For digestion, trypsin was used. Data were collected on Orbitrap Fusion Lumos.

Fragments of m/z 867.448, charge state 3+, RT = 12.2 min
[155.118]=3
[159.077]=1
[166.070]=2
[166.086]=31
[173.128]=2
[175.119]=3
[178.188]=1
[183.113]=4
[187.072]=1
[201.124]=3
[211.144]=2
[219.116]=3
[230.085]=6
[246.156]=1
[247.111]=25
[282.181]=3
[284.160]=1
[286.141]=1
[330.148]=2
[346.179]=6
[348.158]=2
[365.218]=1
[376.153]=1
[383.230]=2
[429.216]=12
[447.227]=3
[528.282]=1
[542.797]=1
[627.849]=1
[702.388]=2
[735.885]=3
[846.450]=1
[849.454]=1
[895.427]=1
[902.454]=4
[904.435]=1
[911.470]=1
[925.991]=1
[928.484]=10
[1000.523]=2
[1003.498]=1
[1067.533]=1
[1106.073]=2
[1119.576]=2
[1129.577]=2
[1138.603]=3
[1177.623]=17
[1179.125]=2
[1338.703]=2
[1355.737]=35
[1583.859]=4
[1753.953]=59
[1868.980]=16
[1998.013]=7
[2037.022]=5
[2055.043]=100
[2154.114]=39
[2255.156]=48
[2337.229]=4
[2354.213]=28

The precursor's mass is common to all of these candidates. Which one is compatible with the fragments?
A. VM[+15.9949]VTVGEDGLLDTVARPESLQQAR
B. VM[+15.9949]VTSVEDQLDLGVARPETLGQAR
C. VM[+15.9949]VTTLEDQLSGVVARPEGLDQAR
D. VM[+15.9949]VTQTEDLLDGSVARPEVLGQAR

A; VM[+15.9949]VTVGEDGLLDTVARPESLQQAR.

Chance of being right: 99%
Peak assignments: [(175.119, "y1"), (246.156, "y2"), (702.388, "y6"), (928.484, "y8"), (542.797, "y9^2+"), (627.849, "y11^2+"), (1355.737, "y12"), (735.885, "y13^2+"), (1583.859, "y14"), (1753.953, "y16"), (1868.980, "y17"), (1998.013, "y18"), (2055.043, "y19"), (2154.114, "y20"), (2255.156, "y21"), (2354.213, "y22"), (1177.623, "y22^2+"), (247.111, "b2"), (346.179, "b3"), (447.227, "b4"), (1138.603, "y10-NH3"), (1338.703, "y12-NH3"), (925.991, "y17-H2O^2+"), (2037.022, "y19-H2O"), (1119.576, "y21-NH3^2+"), (183.113, "b2-CH4SO"), (282.181, "b3-CH4SO"), (383.230, "b4-CH4SO"), (429.216, "b4-H2O"), (528.282, "b5-H2O"), (219.116, "a2"), (159.077, "internal-GE-CO"), (173.128, "internal-VT-CO"), (187.072, "internal-GE"), (201.124, "internal-VT"), (286.141, "internal-VGE"), (330.148, "internal-M[+15.9949]VT-H2O"), (348.158, "internal-M[+15.9949]VT")]